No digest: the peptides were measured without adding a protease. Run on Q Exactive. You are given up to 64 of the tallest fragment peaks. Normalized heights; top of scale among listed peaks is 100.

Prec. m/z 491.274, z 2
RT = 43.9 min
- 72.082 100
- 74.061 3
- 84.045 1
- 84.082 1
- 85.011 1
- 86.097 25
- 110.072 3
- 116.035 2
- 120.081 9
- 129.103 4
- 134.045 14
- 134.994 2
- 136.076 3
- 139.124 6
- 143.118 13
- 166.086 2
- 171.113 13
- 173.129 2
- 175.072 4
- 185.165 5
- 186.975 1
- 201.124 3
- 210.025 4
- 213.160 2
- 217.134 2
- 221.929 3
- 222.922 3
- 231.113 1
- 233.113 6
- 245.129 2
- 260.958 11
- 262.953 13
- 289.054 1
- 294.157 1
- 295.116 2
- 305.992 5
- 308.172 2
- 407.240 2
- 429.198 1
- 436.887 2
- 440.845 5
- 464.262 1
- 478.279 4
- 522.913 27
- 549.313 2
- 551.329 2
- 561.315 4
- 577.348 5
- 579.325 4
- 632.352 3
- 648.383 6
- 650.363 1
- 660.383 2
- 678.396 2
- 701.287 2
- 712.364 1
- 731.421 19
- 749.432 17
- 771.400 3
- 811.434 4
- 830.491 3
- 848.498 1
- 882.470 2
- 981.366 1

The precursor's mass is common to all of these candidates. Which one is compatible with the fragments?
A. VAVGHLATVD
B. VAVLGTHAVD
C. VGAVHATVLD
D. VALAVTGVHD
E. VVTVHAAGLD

Option: A; peptide: VAVGHLATVD. b and y ions that find a matching peak: 11 for A, 9 for B, 4 for C, 5 for D and 4 for E.

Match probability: 0.99
Ions assigned:
Imm-V 72.082
Imm-T 74.061
Imm-L/I 86.097
Imm-H 110.072
y1-H2O 116.035
y1 134.045
a2 143.118
b2 171.113
TV-CO internal 173.129
TV internal 201.124
y2 233.113
VGH internal 294.157
GHL internal 308.172
VGHL internal 407.240
b5 464.262
b6 577.348
b7 648.383
y7 712.364
b8-H2O 731.421
b8 749.432
y8 811.434
b9-H2O 830.491
b9 848.498
y9 882.470